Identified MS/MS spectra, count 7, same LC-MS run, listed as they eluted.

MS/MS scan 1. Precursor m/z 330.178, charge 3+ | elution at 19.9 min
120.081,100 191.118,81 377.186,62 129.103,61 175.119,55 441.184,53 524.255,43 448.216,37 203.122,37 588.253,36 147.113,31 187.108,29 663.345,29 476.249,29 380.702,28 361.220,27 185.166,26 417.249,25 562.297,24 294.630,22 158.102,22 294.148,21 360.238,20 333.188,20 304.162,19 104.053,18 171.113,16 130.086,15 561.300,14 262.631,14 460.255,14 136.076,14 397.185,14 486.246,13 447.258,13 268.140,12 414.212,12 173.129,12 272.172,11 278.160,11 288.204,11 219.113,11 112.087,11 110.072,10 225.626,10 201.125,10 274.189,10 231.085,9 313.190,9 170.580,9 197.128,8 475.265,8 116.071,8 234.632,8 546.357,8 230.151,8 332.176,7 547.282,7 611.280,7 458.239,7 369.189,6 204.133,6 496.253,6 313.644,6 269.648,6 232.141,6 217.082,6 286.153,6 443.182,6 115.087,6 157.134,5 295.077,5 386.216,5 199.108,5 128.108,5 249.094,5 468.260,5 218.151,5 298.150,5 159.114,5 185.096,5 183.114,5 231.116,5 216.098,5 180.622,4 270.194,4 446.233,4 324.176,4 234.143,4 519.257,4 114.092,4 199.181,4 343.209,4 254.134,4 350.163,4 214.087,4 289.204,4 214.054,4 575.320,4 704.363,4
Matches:
* QREVDSVR	high
Matched intensity: 14%
Bonds covered: 6 of 7
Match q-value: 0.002
Taxon: Bombyx mori
Fragment assignments:
y(1) +R: 175.12
y(2) +V: 274.19
y(3) +S: 361.22
y(4) +D: 476.25
y(5) +V: 575.32
y(6) +E: 704.36
b(3) +QRE: 414.21
y(3)-H2O: 343.21
y(4)-H2O: 458.24
b(2)-NH3: 268.14
b(3)-NH3: 397.19
b(4)-NH3: 496.25
b(5)-NH3: 611.28
a(3): 386.22
prec-H2O+++: 324.18
imm. R-NH3: 112.09

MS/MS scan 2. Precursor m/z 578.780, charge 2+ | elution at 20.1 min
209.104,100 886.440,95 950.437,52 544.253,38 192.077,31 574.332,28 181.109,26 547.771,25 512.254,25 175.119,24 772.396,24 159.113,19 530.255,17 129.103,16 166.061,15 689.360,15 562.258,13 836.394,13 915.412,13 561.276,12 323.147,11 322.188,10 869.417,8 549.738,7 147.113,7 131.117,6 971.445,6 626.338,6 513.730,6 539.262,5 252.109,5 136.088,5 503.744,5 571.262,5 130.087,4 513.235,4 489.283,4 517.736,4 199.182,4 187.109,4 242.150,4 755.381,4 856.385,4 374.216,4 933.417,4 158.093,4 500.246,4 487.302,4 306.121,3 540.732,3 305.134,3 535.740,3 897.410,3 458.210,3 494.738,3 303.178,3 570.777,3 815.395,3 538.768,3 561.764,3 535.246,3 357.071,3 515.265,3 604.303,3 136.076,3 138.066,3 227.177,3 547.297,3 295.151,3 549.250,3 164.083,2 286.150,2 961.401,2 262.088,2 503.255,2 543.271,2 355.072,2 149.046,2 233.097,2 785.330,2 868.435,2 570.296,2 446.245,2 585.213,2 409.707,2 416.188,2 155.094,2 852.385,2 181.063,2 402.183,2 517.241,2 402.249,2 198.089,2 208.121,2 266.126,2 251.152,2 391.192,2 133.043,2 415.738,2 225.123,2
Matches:
* LQC[Carbamidomethyl]EHSVQR	high
Matched intensity: 10%
Bonds covered: 7 of 8
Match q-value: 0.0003
Fragment assignments:
y(1) +R: 175.12
y(2) +Q: 303.18
y(3) +V: 402.25
y(4) +S: 489.28
y(5) +H: 626.34
y(6) +E: 755.38
y(7) +C[Carbamidomethyl]: 915.41
y(7)++: 458.21
b(2) +LQ: 242.15
b(3) +C[Carbamidomethyl]: 402.18
y(1)-NH3: 158.09
y(2)-NH3: 286.15
y(7)-H2O: 897.41
y(8)-H2O++: 513.24
y(8)-NH3++: 513.73
b(2)-NH3: 225.12
imm. C(cam): 133.04
Another precursor seems to contribute: AHNM[Oxidation]DSLAQR [z=2] - b(2) 209.10, b(3) 323.15, y(3) 374.22, y(4) 487.30, y(5) 574.33, b(5) 585.21, y(6) 689.36, b(7) 785.33, y(7) 836.39, y(8) 950.44

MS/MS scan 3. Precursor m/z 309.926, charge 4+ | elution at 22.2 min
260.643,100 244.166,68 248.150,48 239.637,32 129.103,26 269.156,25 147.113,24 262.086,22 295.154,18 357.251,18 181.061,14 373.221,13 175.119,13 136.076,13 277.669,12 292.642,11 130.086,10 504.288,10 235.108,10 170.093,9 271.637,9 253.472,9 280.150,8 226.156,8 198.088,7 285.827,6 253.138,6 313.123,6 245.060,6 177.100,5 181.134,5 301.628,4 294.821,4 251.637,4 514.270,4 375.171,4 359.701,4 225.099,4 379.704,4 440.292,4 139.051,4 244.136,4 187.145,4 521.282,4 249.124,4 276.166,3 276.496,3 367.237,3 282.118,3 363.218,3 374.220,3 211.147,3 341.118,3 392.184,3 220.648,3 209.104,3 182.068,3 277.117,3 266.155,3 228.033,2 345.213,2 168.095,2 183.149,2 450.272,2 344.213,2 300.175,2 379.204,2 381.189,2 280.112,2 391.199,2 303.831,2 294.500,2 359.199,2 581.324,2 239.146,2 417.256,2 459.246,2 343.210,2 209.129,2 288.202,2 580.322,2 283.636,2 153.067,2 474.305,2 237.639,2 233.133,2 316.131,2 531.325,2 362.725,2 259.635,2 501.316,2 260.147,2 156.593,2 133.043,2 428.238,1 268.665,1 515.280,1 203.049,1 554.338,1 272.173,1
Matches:
* SHGVNQLKPTR	high
Matched intensity: 6%
Bonds covered: 7 of 10
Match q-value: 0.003
Taxon: Bombyx mori
Fragment assignments:
y(1) +R: 175.12
y(2) +T: 276.17
y(3) +P: 373.22
y(4) +K: 501.32
b(2) +SH: 225.10
b(3) +G: 282.12
b(4) +V: 381.19
y(6)-H2O++: 362.73
y(6)-NH3++: 363.22

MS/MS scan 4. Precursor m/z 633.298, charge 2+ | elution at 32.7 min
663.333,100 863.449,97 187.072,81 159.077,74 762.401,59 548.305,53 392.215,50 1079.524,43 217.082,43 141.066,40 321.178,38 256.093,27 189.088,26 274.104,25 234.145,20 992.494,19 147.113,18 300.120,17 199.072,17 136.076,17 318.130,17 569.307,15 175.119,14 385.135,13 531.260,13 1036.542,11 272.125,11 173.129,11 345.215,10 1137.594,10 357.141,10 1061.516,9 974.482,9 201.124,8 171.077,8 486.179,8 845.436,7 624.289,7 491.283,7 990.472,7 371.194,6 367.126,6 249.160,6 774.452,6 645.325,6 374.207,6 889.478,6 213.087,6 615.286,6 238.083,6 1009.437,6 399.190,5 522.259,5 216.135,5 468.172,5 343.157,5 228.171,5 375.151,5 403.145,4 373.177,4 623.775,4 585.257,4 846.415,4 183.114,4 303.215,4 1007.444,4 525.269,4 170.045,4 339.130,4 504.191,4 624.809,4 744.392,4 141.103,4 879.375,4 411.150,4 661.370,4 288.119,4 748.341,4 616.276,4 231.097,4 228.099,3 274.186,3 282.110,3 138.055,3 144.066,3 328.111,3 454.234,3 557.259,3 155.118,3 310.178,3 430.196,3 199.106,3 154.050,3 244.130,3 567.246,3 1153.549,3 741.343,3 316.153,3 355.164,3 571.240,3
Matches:
* GESETVDGVASSK	very high
Matched intensity: 75%
Bonds covered: 11 of 12
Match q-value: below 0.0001
Taxon: Bombyx mori
Fragment assignments:
y(1) +K: 147.11
y(2) +S: 234.15
y(3) +S: 321.18
y(4) +A: 392.22
y(5) +V: 491.28
y(6) +G: 548.31
y(7) +D: 663.33
y(8) +V: 762.40
y(9) +T: 863.45
y(10) +E: 992.49
y(11) +S: 1079.52
b(2) +GE: 187.07
b(3) +S: 274.10
b(4) +E: 403.15
b(5) +T: 504.19
y(2)-H2O: 216.14
y(4)-H2O: 374.21
y(7)-H2O: 645.33
y(8)-H2O: 744.39
y(9)-H2O: 845.44
y(9)-NH3: 846.42
y(10)-H2O: 974.48
y(11)-H2O: 1061.52
y(11)-H2O++: 531.26
b(3)-H2O: 256.09
b(4)-H2O: 385.14
b(5)-H2O: 486.18
b(6)-H2O: 585.26
a(2): 159.08
a(4): 375.15
prec-H2O++: 624.29
internal TV-CO: 173.13
internal TV-H2O: 183.11
internal ES-CO: 189.09
internal ES-H2O: 199.07
internal TV: 201.12
internal ET-H2O: 213.09
internal ES: 217.08
internal ET: 231.10
internal VDG: 272.13
internal SET-H2O: 300.12
internal TVD: 316.15
internal SET: 318.13
internal VDGV: 371.19

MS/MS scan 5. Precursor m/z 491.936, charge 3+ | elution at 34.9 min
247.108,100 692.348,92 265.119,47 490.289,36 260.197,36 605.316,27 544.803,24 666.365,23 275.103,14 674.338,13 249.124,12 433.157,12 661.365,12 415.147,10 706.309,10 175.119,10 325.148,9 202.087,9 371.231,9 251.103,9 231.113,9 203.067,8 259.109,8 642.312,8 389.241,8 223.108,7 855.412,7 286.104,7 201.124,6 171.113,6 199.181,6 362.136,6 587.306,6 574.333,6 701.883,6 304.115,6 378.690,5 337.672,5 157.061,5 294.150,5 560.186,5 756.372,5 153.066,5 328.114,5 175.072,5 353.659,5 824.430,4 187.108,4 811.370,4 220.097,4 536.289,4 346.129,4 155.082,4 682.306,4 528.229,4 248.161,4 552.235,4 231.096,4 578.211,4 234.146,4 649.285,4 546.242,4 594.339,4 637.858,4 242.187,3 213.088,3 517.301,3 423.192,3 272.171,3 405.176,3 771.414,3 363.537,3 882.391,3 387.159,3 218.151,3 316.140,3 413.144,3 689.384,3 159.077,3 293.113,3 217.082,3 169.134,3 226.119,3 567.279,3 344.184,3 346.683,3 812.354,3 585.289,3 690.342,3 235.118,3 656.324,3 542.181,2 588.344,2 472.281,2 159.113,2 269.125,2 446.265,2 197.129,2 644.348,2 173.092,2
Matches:
* AAGSVPHVRPETPR	high
Matched intensity: 10%
Bonds covered: 7 of 13
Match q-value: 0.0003
Fragment assignments:
y(1) +R: 175.12
y(2) +P: 272.17
y(9)++: 544.80
y(10)++ +V: 594.34
y(11)++ +S: 637.86
y(12)++ +G: 666.37
y(13)++ +A: 701.88
y(9)-NH3++: 536.29
b(4)-H2O: 269.13
Another precursor seems to contribute: EYSDTELK [z=2] - y(2) 260.20, b(2) 293.11, y(3) 389.24, y(4) 490.29, y(5) 605.32, y(6) 692.35, y(7) 855.41

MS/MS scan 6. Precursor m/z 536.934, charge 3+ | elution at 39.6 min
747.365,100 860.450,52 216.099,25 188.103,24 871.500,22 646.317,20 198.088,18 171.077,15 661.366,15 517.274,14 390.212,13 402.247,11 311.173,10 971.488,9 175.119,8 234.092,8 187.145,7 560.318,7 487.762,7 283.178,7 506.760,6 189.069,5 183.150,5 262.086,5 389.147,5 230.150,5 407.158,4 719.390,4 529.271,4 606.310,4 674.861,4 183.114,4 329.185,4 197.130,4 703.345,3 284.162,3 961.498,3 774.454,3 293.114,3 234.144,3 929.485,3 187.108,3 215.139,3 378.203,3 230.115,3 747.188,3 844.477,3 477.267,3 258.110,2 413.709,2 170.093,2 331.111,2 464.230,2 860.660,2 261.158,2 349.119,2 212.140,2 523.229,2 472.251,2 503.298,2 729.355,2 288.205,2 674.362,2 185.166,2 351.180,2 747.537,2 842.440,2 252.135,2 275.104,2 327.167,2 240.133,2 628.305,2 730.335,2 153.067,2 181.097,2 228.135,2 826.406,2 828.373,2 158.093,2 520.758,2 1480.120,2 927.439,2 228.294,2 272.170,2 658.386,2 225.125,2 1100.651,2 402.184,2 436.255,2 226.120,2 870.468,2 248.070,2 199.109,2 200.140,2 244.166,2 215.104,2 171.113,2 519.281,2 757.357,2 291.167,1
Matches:
* C[Carbamidomethyl]TSC[Carbamidomethyl]TKPITGIGGTR	very high
Matched intensity: 16%
Bonds covered: 10 of 14
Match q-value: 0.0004
Fragment assignments:
y(1) +R: 175.12
y(4) +GGT: 390.21
y(5) +I: 503.30
y(6) +G: 560.32
y(7) +T: 661.37
y(8) +I: 774.45
y(9) +P: 871.50
y(9)++: 436.26
y(11) +TK: 1100.65
y(13)++ +SC[Carbamidomethyl]: 674.36
b(2) +C[Carbamidomethyl]T: 262.09
b(3) +S: 349.12
y(1)-NH3: 158.09
b(3)-H2O: 331.11
a(2): 234.09

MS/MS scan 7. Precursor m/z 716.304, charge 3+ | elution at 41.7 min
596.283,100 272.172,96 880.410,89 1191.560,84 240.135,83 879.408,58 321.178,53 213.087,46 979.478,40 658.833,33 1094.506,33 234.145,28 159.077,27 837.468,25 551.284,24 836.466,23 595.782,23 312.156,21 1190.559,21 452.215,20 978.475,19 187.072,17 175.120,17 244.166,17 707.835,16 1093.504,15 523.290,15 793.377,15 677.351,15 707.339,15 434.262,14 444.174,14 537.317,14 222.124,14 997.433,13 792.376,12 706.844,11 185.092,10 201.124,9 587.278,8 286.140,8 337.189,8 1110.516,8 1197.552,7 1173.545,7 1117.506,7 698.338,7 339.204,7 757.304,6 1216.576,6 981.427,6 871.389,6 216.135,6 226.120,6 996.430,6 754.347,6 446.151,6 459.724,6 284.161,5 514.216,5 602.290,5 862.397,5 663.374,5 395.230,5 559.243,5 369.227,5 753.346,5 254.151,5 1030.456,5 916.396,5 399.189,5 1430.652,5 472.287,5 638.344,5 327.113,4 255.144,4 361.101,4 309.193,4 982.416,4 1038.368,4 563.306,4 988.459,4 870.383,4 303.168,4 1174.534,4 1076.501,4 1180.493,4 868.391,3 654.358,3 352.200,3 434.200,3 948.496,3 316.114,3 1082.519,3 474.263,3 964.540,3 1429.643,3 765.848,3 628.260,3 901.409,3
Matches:
* DAEGDEDAQVEDAKDDAEPK	high
Matched intensity: 6%
Bonds covered: 7 of 19
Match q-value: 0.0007
Taxon: Bombyx mori
Fragment assignments:
y(2) +PK: 244.17
y(9): 988.46
y(10) +E: 1117.51
y(11) +V: 1216.58
y(14)++ +DAQ: 765.85
y(17)++ +GDE: 916.40
b(2) +DA: 187.07
b(3) +E: 316.11
a(2): 159.08

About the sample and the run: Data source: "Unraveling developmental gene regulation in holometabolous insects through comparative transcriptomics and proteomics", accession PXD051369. The sample was prepared from Bombyx mori. Experimental condition: material: whole animal; time: pupa, day 3 post-pupation; stage: pupa. Digestion was done with trypsin. Instrument: Orbitrap Exploris 480, HCD.